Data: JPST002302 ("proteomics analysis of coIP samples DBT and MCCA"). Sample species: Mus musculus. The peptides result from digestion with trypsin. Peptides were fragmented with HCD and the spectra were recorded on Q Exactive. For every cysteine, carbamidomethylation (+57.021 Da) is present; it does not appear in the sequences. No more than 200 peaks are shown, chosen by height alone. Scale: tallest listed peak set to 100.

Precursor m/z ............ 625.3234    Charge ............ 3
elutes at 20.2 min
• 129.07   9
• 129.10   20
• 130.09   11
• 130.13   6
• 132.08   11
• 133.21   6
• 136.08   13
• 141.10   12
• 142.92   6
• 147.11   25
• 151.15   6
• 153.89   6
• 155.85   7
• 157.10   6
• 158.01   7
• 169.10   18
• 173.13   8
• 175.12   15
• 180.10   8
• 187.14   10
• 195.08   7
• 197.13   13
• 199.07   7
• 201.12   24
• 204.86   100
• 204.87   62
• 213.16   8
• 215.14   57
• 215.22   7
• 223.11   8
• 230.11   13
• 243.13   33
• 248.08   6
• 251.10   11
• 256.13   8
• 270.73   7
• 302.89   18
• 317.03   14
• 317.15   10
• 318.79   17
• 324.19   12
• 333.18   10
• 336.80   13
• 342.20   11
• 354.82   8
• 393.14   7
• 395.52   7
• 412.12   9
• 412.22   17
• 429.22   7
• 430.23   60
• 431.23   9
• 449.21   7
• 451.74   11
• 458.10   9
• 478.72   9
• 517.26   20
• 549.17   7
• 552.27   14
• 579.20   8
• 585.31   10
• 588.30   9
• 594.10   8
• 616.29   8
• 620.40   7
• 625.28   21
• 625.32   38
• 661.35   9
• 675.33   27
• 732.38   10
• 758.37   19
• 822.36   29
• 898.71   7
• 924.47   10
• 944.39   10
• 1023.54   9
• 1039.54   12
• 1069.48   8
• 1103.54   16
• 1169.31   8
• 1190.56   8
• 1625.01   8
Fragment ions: y1 +K at 147.11, y3 +GE at 333.18, y4 +P at 430.23, y5 +S at 517.26, y6 +A at 588.30, y8 +M[+31.9898]A at 822.36, y11 +PAL at 1103.54, y11^2 at 552.27, y12 +S at 1190.56, b2 +EI at 243.13, b3 +V at 342.20, y1-H2O at 129.10, y1-NH3 at 130.09, y4-H2O at 412.22, y15-NH3^2 at 758.37, b3-H2O at 324.19, a2 at 215.14, internal-AAS at 230.11, internal-SPA at 256.13, internal-TQS at 317.15, y4 iso1 at 431.23
Likeliest peptide: EIVLTQSPALM[+31.9898]AASPGEK
Confidence in the match: probable, 90%
Modified residues: dioxidation on M11
Molecular formula: C80H136N20O29S
Monoisotopic mass: 1872.9503 Da
Explained intensity: 35%
Bonds covered: 10 of 17
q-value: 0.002
Taxon: Mus musculus
Order not shown by the fragments: E1-I2, L4-Q6, P8-L10, M11-A12, G16-E17